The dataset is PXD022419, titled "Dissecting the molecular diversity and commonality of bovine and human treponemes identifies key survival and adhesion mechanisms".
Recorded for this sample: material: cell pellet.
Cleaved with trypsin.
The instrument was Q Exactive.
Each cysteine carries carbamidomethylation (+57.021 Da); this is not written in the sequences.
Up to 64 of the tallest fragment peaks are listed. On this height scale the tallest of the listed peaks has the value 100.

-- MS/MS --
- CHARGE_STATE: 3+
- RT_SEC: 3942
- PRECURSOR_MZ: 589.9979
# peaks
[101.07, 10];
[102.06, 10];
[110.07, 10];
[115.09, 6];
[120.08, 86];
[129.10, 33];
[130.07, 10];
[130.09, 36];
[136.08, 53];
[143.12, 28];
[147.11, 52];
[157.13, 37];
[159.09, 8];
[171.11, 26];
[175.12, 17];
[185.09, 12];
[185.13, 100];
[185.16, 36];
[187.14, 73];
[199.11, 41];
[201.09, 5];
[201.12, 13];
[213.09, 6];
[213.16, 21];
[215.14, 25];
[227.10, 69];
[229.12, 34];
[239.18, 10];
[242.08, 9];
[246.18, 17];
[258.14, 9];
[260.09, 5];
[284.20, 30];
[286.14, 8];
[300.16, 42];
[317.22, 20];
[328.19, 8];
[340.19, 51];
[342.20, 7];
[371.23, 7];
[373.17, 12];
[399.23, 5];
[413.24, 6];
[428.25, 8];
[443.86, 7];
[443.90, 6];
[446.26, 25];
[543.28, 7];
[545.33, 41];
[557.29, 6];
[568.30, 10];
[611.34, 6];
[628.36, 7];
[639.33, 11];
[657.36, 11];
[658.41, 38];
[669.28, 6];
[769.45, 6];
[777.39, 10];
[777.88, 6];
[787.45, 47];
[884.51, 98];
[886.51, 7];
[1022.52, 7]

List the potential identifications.
1. IAVLDSGLDPEIVEAVK, 0.99

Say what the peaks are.
* 102.06 = imm. E
* 129.10 = y1-H2O
* 130.09 = y1-NH3
* 147.11 = y1
* 157.13 = a2
* 185.13 = b2
* 242.08 = internal DSG-H2O
* 246.18 = y2
* 258.14 = internal SGL
* 260.09 = internal DSG
* 284.20 = b3
* 286.14 = internal GLD
* 300.16 = internal VEA
* 317.22 = y3
* 328.19 = internal VLD
* 340.19 = internal PEI
* 342.20 = internal EIV
* 373.17 = internal LDSG
* 399.23 = internal AVLD
* 413.24 = internal IVEA
* 428.25 = y4-H2O
* 446.26 = y4
* 545.33 = y5
* 568.30 = internal PEIVE
* 639.33 = internal PEIVEA
* 658.41 = y6
* 769.45 = b8
* 787.45 = y7
* 884.51 = y8

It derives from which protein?
CpXC domain-containing protein (HMPREF9195_01897, A0AA87NP76, Treponema medium), residues 117 to 133.

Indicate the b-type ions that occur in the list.
b2, b3 and b8.